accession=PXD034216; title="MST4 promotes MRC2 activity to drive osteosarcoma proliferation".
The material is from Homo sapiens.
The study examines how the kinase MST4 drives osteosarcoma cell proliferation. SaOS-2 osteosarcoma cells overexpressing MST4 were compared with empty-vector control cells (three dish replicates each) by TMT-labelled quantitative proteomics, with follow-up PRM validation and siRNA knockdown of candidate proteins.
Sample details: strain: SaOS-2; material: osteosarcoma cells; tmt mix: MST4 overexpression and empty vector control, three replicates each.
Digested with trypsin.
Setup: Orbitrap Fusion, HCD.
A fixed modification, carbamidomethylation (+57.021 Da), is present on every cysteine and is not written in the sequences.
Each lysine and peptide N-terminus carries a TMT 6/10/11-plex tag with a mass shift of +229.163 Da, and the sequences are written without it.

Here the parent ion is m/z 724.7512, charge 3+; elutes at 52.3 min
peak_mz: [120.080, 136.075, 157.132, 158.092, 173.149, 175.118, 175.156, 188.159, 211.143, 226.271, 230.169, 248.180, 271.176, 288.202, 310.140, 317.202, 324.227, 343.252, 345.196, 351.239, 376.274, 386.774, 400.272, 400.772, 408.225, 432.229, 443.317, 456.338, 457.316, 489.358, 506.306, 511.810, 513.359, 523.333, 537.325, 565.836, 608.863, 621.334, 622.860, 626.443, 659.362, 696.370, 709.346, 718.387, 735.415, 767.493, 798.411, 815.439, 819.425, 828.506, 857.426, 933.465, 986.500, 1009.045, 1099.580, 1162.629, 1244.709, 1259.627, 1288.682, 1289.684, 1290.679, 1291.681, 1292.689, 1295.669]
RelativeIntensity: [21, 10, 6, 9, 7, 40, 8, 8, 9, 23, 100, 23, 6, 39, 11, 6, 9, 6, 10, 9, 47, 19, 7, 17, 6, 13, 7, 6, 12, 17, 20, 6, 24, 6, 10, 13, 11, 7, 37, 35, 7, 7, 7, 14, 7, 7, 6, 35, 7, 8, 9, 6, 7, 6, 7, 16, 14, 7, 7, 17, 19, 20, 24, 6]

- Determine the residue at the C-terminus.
  R = arginine.

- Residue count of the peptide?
  Its length is 15 residues.

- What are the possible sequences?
  KNVLCGNIPPDLFAR - firm

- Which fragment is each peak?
  - 175.118: y(1)
- 506.306: y(4)
- 621.334: y(5)
- 718.387: y(6)
- 815.439: y(7)
- 408.225: y(7)^2
- 1099.580: y(10)
- 1259.627: y(11)
- 351.239: b(2)^2
- 400.772: b(3)^2
- 457.316: b(4)^2
- 537.325: b(5)^2
- 565.836: b(6)^2
- 1244.709: b(7)
- 622.860: b(7)^2
- 158.092: y(1)-17
- 798.411: y(7)-17
- 310.140: int(PPD)
- 120.080: Imm-F
- 230.169: tag ion

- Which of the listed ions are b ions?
  b2, b3, b4, b5, b6 and b7.

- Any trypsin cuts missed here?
  Missed after K1; count 1.

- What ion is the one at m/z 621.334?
  Peak m/z 621.334 -> y(5): the last 5 residues (DLFAR), charge 1+.

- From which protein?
  Transcription elongation factor A protein 1 (TCEA1, P23193), residues 208 to 222.